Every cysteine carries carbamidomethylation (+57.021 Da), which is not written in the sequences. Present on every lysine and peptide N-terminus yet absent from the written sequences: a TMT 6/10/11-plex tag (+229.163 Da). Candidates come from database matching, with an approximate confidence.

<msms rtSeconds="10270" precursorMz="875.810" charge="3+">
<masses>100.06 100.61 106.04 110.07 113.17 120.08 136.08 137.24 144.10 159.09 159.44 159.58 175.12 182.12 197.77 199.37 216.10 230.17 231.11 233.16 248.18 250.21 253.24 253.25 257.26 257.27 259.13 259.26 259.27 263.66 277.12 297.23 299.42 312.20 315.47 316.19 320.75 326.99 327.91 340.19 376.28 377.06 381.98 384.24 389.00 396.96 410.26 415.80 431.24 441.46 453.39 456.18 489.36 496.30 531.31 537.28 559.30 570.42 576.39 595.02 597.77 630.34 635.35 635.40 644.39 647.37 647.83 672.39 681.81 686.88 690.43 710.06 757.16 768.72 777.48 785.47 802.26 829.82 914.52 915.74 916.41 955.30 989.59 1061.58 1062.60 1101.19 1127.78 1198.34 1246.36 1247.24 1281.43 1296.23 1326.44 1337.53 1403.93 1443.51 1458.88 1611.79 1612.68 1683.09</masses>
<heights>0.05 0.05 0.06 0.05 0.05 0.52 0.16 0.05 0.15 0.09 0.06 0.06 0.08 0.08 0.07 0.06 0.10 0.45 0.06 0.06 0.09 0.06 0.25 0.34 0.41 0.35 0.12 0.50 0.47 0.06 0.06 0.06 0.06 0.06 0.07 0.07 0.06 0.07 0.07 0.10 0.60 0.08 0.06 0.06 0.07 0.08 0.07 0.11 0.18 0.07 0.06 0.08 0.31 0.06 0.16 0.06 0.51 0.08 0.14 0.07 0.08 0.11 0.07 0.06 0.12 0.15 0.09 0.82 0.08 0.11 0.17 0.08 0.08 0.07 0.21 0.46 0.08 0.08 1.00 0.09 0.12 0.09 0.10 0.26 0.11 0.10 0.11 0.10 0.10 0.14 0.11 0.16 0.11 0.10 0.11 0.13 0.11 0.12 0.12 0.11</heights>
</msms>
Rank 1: SNQLIEFLSSSDASNLNSIK
Confidence: 0.99
Modified residues: only the fixed ones
Theoretical neutral mass: 2624.4063 Da
Explained intensity: 39%
Bond coverage: 10 of 19
Protein: Uncharacterized protein (MGAL_10B085410, A0A8B6G8K2)
Residues: 227-246
Protein's organism: Mytilus galloprovincialis
Neutral mass: 2624.408 Da
Order not shown by the fragments: S1-N2, L8-L16
Interpreted peaks:
376.28  y1
489.36  y2
576.39  y3
690.43  y4
431.24  b2
559.30  b3
672.39  b4
785.47  b5
914.52  b6
1061.58  b7
630.34  y10-H2O^2
531.31  a3
644.39  a4
120.08  Imm-F
230.17  whole tag

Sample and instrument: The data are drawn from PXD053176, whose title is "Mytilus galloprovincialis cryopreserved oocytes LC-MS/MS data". The sample analysed here came from Mytilus galloprovincialis. Sample details: material: oocytes; multiplexed conditions: seawater control, DMSO 1.5 M, ethylene glycol 1.5 M, each cryoprotectant with flash freezing or monitored slow freezing; fraction: 6. Digestion protease: trypsin. Instrument of acquisition: LTQ Orbitrap Elite.